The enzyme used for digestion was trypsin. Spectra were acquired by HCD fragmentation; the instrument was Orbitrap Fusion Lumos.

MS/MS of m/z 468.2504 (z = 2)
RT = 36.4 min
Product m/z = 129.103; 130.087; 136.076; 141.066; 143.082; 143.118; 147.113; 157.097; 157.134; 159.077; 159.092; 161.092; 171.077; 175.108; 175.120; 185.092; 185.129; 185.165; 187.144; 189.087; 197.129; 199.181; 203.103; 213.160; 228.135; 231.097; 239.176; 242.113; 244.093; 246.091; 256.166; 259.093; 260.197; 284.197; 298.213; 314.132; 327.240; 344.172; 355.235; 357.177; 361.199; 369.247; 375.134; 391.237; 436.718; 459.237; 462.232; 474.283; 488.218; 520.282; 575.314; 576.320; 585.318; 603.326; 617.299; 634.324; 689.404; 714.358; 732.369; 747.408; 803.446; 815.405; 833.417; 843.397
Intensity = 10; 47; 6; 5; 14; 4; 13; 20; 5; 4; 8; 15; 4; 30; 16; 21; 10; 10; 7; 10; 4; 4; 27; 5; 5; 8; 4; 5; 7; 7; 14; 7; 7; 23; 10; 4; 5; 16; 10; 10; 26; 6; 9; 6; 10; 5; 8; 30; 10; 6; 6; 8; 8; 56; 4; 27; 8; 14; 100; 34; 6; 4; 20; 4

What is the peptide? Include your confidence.
  STLNEMIK, probable, 90%

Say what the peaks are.
y1	147.113
y2	260.197
y3	391.237
y4	520.282
y5	634.324
y6	747.408
b2	189.087
y1-H2O	129.103
y1-NH3	130.087
y5-NH3	617.299
b2-H2O	171.077
a2	161.092
parent-H2O++	459.237
internal-LNE	357.177
internal-NEM	375.134
internal-LNEM	488.218

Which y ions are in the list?
y1, y2, y3, y4, y5 and y6.